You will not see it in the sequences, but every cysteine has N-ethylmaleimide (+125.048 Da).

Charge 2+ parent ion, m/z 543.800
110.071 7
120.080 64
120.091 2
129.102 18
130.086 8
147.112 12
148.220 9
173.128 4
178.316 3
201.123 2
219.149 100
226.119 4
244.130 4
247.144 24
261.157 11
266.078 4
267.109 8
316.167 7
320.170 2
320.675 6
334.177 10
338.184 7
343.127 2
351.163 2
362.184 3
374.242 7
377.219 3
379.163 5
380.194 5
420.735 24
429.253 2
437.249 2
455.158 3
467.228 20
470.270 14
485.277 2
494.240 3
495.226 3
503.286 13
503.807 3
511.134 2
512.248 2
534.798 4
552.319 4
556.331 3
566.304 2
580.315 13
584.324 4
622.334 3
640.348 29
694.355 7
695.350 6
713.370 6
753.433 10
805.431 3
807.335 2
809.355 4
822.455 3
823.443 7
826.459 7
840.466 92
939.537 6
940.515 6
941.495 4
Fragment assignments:
y1 +K: 147.112
y2 +N: 261.157
y3 +I: 374.242
y4 +E: 503.286
y5 +H: 640.348
y5++: 320.675
y6 +L: 753.433
y6++: 377.219
y7 +S: 840.466
y7++: 420.735
y8 +V: 939.537
y8++: 470.270
b2 +FV: 247.144
b3 +S: 334.177
b5 +LH: 584.324
b6 +E: 713.370
b7 +I: 826.459
y1-H2O: 129.102
y1-NH3: 130.086
y2-NH3: 244.130
y4-H2O: 485.277
y5-H2O: 622.334
y7-H2O: 822.455
y7-NH3: 823.443
b3-H2O: 316.167
b4-H2O: 429.253
b5-H2O: 566.304
b6-H2O: 695.350
a2: 219.149
a5: 556.331
p-H2O++: 534.798
int. SL-CO: 173.128
int. SL: 201.123
int. HE: 267.109
int. SLH: 338.184
int. LHE-H2O: 362.184
int. LHE: 380.194
int. SLHE: 467.228
int. HEIN: 494.240
Imm-H: 110.071
Imm-F: 120.080
Rank 1: FVSLHEINK [high]
Modified residues: none; Calculated mass: 1085.5869 Da; Explained intensity: 86%; Bond coverage: 8 of 8; Measured neutral mass: 1085.585 Da; Order not fixed by the main ion series: none

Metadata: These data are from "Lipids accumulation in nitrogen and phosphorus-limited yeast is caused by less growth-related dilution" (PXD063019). The study's record names Yarrowia lipolytica and Rhodotorula toruloides. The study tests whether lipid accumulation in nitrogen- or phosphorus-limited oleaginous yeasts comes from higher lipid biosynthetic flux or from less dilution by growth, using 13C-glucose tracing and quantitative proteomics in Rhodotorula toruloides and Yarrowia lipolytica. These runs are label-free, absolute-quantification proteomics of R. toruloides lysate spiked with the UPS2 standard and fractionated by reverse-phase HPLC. Protease for the digest: trypsin. Dissociation method: HCD.